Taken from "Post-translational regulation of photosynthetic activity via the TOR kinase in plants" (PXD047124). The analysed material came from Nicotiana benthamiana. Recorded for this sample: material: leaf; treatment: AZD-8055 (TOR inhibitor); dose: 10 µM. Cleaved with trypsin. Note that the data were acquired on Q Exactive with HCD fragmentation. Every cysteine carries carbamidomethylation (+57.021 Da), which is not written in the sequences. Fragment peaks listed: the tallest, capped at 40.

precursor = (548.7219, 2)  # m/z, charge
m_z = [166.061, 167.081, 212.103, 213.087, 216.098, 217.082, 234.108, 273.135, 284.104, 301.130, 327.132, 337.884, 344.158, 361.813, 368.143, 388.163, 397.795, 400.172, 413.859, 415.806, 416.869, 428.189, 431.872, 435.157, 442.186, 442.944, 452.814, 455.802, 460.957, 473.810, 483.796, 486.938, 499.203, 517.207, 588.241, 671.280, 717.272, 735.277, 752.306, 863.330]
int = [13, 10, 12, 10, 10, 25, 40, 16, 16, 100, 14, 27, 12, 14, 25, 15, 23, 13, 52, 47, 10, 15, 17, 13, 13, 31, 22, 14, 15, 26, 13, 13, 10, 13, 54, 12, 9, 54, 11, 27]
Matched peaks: y2 = 234.108, b2 = 301.130, b3 = 388.163, b4 = 517.207, b6 = 735.277, b6^2+ = 368.143, b7 = 863.330, y2-18 = 216.098, y2-17 = 217.082, y3-18 = 344.158, b6-18 = 717.272, a2 = 273.135, internal SESM = 435.157
Best match: YHSESMQTN (tentative) / YHSEAM(ox)QTN (speculative)
Measured neutral mass: 1095.429 Da